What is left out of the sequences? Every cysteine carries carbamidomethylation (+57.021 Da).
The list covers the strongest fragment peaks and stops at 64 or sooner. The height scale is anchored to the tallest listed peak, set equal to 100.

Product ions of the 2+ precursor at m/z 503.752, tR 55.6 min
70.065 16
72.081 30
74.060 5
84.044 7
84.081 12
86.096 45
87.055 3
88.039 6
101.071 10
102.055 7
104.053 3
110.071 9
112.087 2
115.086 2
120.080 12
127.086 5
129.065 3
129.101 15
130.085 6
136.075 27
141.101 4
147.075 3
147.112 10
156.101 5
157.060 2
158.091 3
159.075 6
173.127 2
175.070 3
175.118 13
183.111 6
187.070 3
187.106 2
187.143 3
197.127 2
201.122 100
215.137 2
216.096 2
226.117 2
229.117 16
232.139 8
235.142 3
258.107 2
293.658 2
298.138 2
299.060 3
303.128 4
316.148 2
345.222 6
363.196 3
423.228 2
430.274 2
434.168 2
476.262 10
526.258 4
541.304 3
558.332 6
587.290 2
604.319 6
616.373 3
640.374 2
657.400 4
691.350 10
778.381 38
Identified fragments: 175.118: y1 | 232.139: y2 | 345.222: y3 | 476.262: y4 | 604.319: y5 | 691.350: y6 | 778.381: y7 | 229.117: b2 | 316.148: b3 | 158.091: y1-NH3 | 587.290: y5-NH3 | 298.138: b3-H2O | 88.039: a1 | 201.122: a2 | 147.075: int SS-CO | 157.060: int SS-H2O | 175.070: int SS | 216.096: int SQ | 303.128: int SSQ | 434.168: int SSQM | 84.044: immonium Q-NH3 | 86.096: immonium L/I | 101.071: immonium Q | 104.053: immonium M | 112.087: immonium R-NH3
First choice: DISSQMIGR (0.99)
Chemical formula: C40H71N13O15S
Matched intensity: 56%
Bond coverage: 7 of 8
Measured neutral mass: 1005.489 Da
Residues whose order the peaks leave open: D1-I2

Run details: Species of origin: Sparus aurata. Sample conditions: material: skin mucus; treatment: repeated net-handling. Digestion was done with trypsin. The spectra were recorded on Q Exactive.